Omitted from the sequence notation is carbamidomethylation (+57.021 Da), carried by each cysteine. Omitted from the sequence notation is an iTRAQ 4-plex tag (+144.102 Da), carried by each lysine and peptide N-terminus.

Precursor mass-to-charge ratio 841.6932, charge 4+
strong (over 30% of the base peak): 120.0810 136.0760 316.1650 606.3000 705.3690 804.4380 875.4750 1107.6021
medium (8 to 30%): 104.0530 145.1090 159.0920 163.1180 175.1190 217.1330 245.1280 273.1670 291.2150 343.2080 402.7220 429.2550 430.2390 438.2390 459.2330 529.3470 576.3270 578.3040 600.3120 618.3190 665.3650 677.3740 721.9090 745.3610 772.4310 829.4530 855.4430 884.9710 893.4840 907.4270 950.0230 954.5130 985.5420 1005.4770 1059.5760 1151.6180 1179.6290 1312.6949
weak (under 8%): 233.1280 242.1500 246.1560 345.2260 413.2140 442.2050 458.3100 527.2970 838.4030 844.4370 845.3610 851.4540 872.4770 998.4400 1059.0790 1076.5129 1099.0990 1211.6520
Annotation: [(175.1190, "y1"), (246.1560, "y2"), (343.2080, "y3"), (872.4770, "y8"), (665.3650, "y13^2"), (721.9090, "y14^2"), (772.4310, "y15^2"), (829.4530, "y16^2"), (893.4840, "y17^2"), (950.0230, "y18^2"), (985.5420, "y19^2"), (1059.0790, "y20^2"), (1107.6021, "y21^2"), (1179.6290, "y23^2"), (273.1670, "b1"), (459.2330, "b3"), (606.3000, "b4"), (705.3690, "b5"), (804.4380, "b6"), (875.4750, "b7"), (855.4430, "y8-NH3"), (954.5130, "y9-NH3"), (1211.6520, "y12-NH3"), (1312.6949, "y13-NH3"), (884.9710, "y17-NH3^2"), (1099.0990, "y21-NH3^2"), (442.2050, "b3-NH3"), (578.3040, "a4"), (677.3740, "a5"), (217.1330, "internal-PF-CO"), (242.1500, "internal-LQ"), (245.1280, "internal-PF"), (316.1650, "internal-PFA"), (104.0530, "imm. M"), (120.0810, "imm. F"), (145.1090, "whole tag"), (1059.5760, "y20^2 13C")]
Best candidate: QGEFVVAMGSPFALQNTITSGIVSSAQRPAR
Match confidence: 99%
Modified residues: only the fixed ones; Chemical formula: C144[13C]3H239N42[15N]O45S; Monoisotopic mass: 3362.7527 Da; Precursor mass error: -2.7 ppm; Backbone bonds with an ion: 20 of 30; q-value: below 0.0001; Taxon: Mus musculus; Order not shown by the fragments: G2-E3, G9-S10, T19-V23, S24-R28

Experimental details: Derived from Mus musculus. The sample: material: sperm; itraq mix: Cmtm4 knockout and wild type. The peptides result from digestion with trypsin. Measured on Q Exactive.